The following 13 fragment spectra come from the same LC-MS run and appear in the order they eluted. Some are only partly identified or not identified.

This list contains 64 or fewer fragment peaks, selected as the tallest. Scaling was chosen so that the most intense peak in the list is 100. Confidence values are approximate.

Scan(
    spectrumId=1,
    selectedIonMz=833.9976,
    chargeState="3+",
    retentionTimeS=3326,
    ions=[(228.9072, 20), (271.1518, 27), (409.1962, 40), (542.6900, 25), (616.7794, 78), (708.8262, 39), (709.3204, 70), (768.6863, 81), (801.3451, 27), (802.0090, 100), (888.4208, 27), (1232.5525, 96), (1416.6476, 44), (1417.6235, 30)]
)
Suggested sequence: RNSS[Phospho]PSS[Phospho]AHPSPQTNC[Carbamidomethyl]QNSQR
Estimated probability: 0.15
Alternative assignments: RNS[Phospho]S[Phospho]PSSAHPSPQTNC[Carbamidomethyl]QNSQR, 0.15; RNSS[Phospho]PS[Phospho]SAHPSPQTNC[Carbamidomethyl]QNSQR, 0.10; RNS[Phospho]SPSS[Phospho]AHPSPQTNC[Carbamidomethyl]QNSQR, 0.05; something else, 0.55
Ion assignments, assuming the first: 1232.55 [y10], 616.78 [y10^2], 1416.65 [y12], 708.83 [y12^2], 271.15 [b2], 542.69 [b9^2], 801.35 [prec-H3PO4^3]

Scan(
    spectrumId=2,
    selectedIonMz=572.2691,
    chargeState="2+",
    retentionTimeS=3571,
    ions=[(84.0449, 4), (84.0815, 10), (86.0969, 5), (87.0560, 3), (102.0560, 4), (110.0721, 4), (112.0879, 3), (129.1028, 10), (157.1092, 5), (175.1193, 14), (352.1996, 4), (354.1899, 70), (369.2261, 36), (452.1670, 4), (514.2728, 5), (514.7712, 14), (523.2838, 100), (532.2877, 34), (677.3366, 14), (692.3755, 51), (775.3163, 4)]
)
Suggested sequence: RGAS[Phospho]PPEPPR
Estimated probability: 0.90
Formula: C45H75N16O17P | Theoretical neutral mass: 1142.5234 Da | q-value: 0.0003 | Protein: Pharyngeal muscle protein 2 (phm-2, O62203)
Ion assignments: 175.12 [y1], 369.23 [y3], 692.38 [y6], 452.17 [b4], 775.32 [b7], 157.11 [y1-H2O], 352.20 [y3-NH3], 354.19 [b4-H3PO4], 677.34 [b7-H3PO4], 523.28 [prec-H3PO4^2], 84.04 [imm(E-H2O)], 102.06 [imm(E)], 112.09 [imm(R-NH3)]

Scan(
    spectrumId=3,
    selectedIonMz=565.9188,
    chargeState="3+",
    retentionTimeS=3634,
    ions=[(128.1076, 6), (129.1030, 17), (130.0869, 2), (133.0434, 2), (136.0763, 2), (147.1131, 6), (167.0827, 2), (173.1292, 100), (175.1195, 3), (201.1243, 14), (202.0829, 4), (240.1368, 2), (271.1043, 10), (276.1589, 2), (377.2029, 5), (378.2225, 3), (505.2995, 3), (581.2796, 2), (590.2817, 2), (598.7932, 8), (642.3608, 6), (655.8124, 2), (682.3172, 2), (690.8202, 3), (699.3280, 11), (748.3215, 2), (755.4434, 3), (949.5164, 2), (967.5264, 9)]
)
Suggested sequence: SISNS[Phospho]C[Carbamidomethyl]PDLHKTEK
Estimated probability: 0.98
Formula: C66H111N20O28PS | Theoretical neutral mass: 1694.7335 Da | Protein: Ricin B-type lectin domain-containing protein (vps-13d, A0A2K5ATR5)
Ion assignments: 147.11 [y1], 276.16 [y2], 377.20 [y3], 505.30 [y4], 642.36 [y5], 755.44 [y6], 378.22 [y6^2], 967.53 [y8], 748.32 [y12^2], 201.12 [b2], 129.10 [y1-H2O], 130.09 [y1-NH3], 949.52 [y8-H2O], 598.79 [y10-H3PO4^2], 655.81 [y11-H3PO4^2], 699.33 [y12-H3PO4^2], 173.13 [a2], 202.08 [internal SN], 133.04 [imm(C(cam))]

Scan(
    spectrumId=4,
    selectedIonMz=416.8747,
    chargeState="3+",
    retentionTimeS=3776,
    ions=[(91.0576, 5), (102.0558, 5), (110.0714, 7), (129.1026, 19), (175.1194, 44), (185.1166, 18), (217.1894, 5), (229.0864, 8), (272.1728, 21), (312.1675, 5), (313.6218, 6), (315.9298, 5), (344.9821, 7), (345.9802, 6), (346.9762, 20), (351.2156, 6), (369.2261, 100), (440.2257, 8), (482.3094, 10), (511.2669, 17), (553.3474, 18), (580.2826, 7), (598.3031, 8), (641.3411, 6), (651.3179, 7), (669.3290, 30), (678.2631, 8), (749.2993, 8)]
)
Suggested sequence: RVDS[Phospho]ASAIPPR
Estimated probability: 0.98
Formula: C49H86N17O19P | Theoretical neutral mass: 1247.6024 Da | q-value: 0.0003 | Protein: Putative stoned B-like protein (unc-41, P90761)
Ion assignments: 175.12 [y1], 272.17 [y2], 369.23 [y3], 185.12 [y3^2], 482.31 [y4], 553.35 [y5], 351.22 [y3-H2O], 440.23 [b4-H3PO4], 511.27 [b5-H3PO4], 678.26 [b6-H2O], 669.33 [b7-H3PO4], 749.30 [b7-H2O]

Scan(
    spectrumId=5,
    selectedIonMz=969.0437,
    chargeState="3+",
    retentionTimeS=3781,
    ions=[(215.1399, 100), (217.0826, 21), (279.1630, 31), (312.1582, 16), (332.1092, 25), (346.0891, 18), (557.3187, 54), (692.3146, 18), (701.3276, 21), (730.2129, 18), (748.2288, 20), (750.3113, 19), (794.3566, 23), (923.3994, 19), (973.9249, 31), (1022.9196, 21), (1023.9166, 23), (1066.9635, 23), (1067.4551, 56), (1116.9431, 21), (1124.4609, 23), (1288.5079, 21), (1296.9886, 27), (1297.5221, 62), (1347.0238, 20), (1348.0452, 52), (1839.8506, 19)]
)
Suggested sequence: ITDDDDGETEEADGGETTENSS[Phospho]PERR
Estimated probability: 0.80
Alternative assignments: something else, 0.20
Ion assignments: 557.32 [y4], 279.16 [y4^2], 750.31 [y13^2], 1022.92 [y18^2], 215.14 [b2], 701.33 [y13-H3PO4^2], 794.36 [y15-H3PO4^2], 923.40 [y17-H3PO4^2], 973.92 [y18-H3PO4^2], 1066.96 [y20-H3PO4^2], 1124.46 [y21-H3PO4^2], 312.16 [b3-H2O], 217.08 [internal TD], 332.11 [internal TDD], 346.09 [internal DDD]

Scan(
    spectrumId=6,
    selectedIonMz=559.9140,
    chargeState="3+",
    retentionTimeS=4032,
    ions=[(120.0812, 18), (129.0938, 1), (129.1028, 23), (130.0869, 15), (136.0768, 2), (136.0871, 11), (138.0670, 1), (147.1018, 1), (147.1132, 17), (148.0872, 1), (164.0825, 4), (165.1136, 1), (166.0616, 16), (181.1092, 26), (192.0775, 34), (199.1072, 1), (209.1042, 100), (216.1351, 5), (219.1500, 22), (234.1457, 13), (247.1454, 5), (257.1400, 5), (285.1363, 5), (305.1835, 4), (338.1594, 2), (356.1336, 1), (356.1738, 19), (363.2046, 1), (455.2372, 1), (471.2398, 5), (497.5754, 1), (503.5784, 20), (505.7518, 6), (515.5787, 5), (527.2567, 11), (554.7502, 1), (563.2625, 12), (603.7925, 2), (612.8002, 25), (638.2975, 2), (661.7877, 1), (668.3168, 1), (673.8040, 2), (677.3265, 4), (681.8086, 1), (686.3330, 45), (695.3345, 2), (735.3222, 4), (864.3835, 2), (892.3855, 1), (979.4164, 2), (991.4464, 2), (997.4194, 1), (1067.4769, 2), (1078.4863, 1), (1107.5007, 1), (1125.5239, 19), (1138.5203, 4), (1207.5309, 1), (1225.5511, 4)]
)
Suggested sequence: AHFVDS[Phospho]SERYTASK
Estimated probability: 0.95
Formula: C69H105N20O27P | Theoretical neutral mass: 1676.7196 Da | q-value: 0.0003 | Protein: adenylate cyclase (acy-1, Q19523)
Ion assignments: 147.11 [y1], 234.15 [y2], 305.18 [y3], 363.20 [y6^2], 471.24 [y8^2], 661.79 [y11^2], 735.32 [y12^2], 209.10 [b2], 356.17 [b3], 455.24 [b4], 129.10 [y1-H2O], 130.09 [y1-NH3], 216.14 [y2-H2O], 505.75 [y9-H3PO4^2], 1125.52 [y10-H3PO4], 563.26 [y10-H3PO4^2], 612.80 [y11-H3PO4^2], 686.33 [y12-H3PO4^2], 338.16 [b3-H2O], 638.30 [b11-H3PO4^2], 181.11 [a2], 527.26 [prec-H3PO4^3], 219.15 [internal FV-CO], 247.15 [internal FV], 257.14 [internal HF-CO], 285.14 [internal HF], 120.08 [imm(F)], 136.08 [imm(Y)]

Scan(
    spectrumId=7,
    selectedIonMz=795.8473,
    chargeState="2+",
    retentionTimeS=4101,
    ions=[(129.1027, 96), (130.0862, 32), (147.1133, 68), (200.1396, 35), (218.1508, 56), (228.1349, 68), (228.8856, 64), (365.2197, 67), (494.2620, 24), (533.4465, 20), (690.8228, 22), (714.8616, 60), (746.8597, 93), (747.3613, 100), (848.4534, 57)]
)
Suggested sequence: INSGGM[Oxidation]S[Phospho]PEKEFAK
Estimated probability: 0.80
Alternative assignments: INS[Phospho]GGM[Oxidation]SPEKEFAK, 0.10
Protein: AO13 ankyrin (unc-44, Q17343)
Ion assignments, assuming the first: 147.11 [y1], 218.15 [y2], 365.22 [y3], 494.26 [y4], 848.45 [y7], 228.13 [b2], 129.10 [y1-H2O], 130.09 [y1-NH3], 200.14 [a2], 746.86 [prec-H3PO4^2], 747.36 [prec-H3PO4^2 13C]

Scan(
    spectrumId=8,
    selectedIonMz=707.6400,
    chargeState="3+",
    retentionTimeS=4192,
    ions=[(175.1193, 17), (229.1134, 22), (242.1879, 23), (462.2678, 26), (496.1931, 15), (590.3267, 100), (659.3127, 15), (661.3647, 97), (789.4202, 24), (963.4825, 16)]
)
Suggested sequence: IKS[Phospho]PVES[Phospho]PC[Carbamidomethyl]SSQAGASSLR
Estimated probability: 0.85
Alternative assignments: something else, 0.15
Formula: C80H139N25O36P2S | Theoretical neutral mass: 2119.9011 Da | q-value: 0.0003 | Protein: Homeobox protein cut-like ceh-44 (ceh-44, Q9BL02)
Ion assignments: 175.12 [y1], 462.27 [y4], 590.33 [y6], 661.36 [y7], 789.42 [y8], 963.48 [y10], 242.19 [b2]

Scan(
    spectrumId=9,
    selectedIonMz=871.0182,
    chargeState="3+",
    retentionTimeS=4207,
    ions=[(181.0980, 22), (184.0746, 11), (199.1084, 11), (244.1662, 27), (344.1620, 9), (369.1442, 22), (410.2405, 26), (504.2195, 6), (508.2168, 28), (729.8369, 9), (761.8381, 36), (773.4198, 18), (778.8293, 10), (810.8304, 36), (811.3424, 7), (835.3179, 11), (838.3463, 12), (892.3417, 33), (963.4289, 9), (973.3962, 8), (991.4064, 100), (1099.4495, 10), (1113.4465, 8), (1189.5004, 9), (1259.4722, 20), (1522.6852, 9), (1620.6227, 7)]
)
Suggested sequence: KMEDSEDGVPTYC[Carbamidomethyl]SNDM[Oxidation]KPS[Phospho]PK
Estimated probability: 0.90
Formula: C103H164N27O44PS3 | Theoretical neutral mass: 2610.0325 Da | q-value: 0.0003 | Protein: JNK-interacting protein (unc-16, P34609)
Ion assignments: 244.17 [y2], 508.22 [y4], 1099.45 [y9], 1259.47 [y10], 1620.62 [y13], 810.83 [y13^2], 504.22 [b4], 835.32 [b7], 892.34 [b8], 991.41 [b9], 1189.50 [b11], 410.24 [y4-H3PO4], 1522.69 [y13-H3PO4], 761.84 [y13-H3PO4^2], 778.83 [y13-CH4SO^2], 973.40 [b9-H2O], 838.35 [prec-H3PO4^3], 181.10 [internal PT-H2O], 199.11 [internal PT]

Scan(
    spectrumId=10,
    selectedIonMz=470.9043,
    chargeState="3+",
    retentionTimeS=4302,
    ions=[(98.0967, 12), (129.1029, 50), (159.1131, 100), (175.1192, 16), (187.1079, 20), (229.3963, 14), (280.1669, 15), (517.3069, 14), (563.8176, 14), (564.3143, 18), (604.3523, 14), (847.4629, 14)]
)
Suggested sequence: SVS[Phospho]PIDKSSLAAR
Estimated probability: 0.90
Formula: C56H100N17O23P | Theoretical neutral mass: 1409.6916 Da | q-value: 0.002 | Protein: SAM domain-containing protein (CELE_F53F8.5, O62258)
Ion assignments: 175.12 [y1], 517.31 [y5], 847.46 [y8], 187.11 [b2], 563.82 [y11-H3PO4^2], 159.11 [a2], 564.31 [y11-H3PO4^2 13C]

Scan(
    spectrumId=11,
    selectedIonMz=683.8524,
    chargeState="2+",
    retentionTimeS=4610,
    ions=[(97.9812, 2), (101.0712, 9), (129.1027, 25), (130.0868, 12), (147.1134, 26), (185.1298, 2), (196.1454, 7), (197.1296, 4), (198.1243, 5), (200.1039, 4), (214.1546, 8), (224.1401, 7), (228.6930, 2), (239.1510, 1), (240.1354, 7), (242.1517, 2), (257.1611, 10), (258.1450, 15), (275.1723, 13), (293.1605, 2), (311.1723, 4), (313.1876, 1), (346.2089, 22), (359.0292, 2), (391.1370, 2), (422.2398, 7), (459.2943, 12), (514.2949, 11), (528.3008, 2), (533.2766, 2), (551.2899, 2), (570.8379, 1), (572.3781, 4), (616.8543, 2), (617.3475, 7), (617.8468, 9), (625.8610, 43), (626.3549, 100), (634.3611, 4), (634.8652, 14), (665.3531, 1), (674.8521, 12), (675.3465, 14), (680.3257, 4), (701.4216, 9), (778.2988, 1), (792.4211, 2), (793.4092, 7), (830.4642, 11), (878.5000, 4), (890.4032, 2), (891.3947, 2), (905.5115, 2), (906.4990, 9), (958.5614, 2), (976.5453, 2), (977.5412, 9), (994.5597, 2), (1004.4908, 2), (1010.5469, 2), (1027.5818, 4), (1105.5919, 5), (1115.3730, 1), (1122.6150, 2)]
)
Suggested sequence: QLS[Phospho]KEEILAQK
Estimated probability: 0.99
Formula: C56H100N15O22P | Theoretical neutral mass: 1365.6905 Da | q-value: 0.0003 | Protein: Tyrosine decarboxylase (tdc-1, Q95ZS2)
Ion assignments: 147.11 [y1], 275.17 [y2], 346.21 [y3], 459.29 [y4], 572.38 [y5], 701.42 [y6], 830.46 [y7], 958.56 [y8], 242.15 [b2], 129.10 [y1-H2O], 130.09 [y1-NH3], 257.16 [y2-H2O], 258.15 [y2-NH3], 1027.58 [y9-H3PO4], 514.29 [y9-H3PO4^2], 570.84 [y10-H3PO4^2], 224.14 [b2-H2O], 311.17 [b3-H3PO4], 391.14 [b3-H2O], 778.30 [b6-NH3], 890.40 [b7-H2O], 891.39 [b7-NH3], 994.56 [b9-H3PO4], 1122.62 [b10-H3PO4], 101.07 [a1], 214.15 [a2], 634.87 [prec-H3PO4^2], 674.85 [prec-H2O^2], 675.35 [prec-NH3^2], 185.13 [internal LA], 200.10 [internal AQ], 313.19 [internal LAQ]

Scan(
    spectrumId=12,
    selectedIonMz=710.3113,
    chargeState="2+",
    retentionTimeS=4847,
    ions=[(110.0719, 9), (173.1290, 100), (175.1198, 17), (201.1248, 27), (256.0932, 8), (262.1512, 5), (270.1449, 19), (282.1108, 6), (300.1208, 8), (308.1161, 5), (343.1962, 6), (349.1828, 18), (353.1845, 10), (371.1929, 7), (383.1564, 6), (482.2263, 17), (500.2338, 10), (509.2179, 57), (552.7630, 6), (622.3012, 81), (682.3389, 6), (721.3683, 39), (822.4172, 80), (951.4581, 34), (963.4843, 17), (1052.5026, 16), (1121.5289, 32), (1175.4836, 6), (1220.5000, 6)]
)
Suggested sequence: SIS[Phospho]TETVIC[Carbamidomethyl]SSR
Estimated probability: 0.98
Formula: C53H95N16O25PS | Theoretical neutral mass: 1418.6113 Da | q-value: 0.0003 | Protein: Dynein axonemal light chain 1 (ccep-97, O16366)
Ion assignments: 175.12 [y1], 262.15 [y2], 349.18 [y3], 509.22 [y4], 622.30 [y5], 721.37 [y6], 822.42 [y7], 951.46 [y8], 1052.50 [y9], 201.12 [b2], 1121.53 [y10-H3PO4], 270.14 [b3-H3PO4], 371.19 [b4-H3PO4], 500.23 [b5-H3PO4], 173.13 [a2]

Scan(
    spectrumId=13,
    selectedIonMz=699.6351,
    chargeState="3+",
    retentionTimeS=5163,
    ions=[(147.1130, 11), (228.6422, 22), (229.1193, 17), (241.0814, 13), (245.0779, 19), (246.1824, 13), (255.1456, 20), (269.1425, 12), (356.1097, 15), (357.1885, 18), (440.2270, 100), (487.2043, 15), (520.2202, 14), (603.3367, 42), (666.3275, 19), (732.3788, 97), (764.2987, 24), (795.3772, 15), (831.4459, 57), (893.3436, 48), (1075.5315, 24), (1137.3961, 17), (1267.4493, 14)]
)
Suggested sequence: RAET[Phospho]PEEEDEVEEEVVK
Estimated probability: 0.99
Formula: C83H134N21O40P | Theoretical neutral mass: 2095.8835 Da | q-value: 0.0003 | Protein: Chromo domain-containing protein (cec-5, Q19973)
Ion assignments: 147.11 [y1], 246.18 [y2], 603.34 [y5], 732.38 [y6], 831.45 [y7], 357.19 [b3], 764.30 [b6], 893.34 [b7], 228.64 [y4-H2O^2], 440.23 [b4-H3PO4], 269.14 [b5-H3PO4^2], 666.33 [b6-H3PO4], 520.22 [b9-H3PO4^2], 229.12 [internal EV], 245.08 [internal ED], 487.20 [internal EVEE]

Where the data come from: Sample origin: Caenorhabditis elegans. Young adult worms sonicated in PTS buffer; biotinylated proteins enriched on streptavidin agarose; reduced, alkylated, trypsin digested, detergent removed, C18 desalted. The sample: material: whole animals, neuronal proteins labelled by TurboID; genotype: pan-neuronal pkc-1(A160E) gain of function; pan-neuronal TurboID; time: young adult; extract: streptavidin-enriched proteins, phosphopeptides. The protease here was trypsin. Precursors were fragmented using HCD; instrument: Q Exactive HF.